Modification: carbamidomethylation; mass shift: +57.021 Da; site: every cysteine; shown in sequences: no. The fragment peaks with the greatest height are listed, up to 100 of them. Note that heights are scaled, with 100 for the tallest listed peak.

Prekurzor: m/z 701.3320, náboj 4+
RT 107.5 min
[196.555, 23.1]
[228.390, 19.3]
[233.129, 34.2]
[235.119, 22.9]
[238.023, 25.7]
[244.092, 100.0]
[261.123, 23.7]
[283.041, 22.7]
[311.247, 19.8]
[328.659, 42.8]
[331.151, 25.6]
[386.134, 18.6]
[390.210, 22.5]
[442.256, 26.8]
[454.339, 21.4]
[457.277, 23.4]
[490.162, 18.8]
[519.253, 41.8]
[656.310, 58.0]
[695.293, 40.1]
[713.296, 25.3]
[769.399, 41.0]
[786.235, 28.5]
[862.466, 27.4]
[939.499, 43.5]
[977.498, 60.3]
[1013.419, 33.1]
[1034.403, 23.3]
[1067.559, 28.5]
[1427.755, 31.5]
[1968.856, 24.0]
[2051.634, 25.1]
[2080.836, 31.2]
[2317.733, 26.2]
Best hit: DQVSFEDRHMMPYVQAVIHESQR, strong, 90%
Mass error: -0.9 ppm | Source protein: Cytochrome P450, family 2, subfamily X, polypeptide 9 (LOC115586055, A0A671VMC7) | Location: 388-410 | Precursor neutral mass: 2801.299 Da | Order not shown by the fragments: D1-Q2, V3-V14, A16-V17, S21-R23
Peak identities:
390.210,y3
519.253,y4
656.310,y5
328.659,y5^2+
769.399,y6
939.499,y8
1067.559,y9
244.092,b2

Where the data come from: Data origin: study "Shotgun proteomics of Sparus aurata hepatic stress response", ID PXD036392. Sample organism: Sparus aurata. Recorded for this sample: material: liver; trial: overcrowding; time: 54 days. Protease for the digest: trypsin. Data were collected on Q Exactive.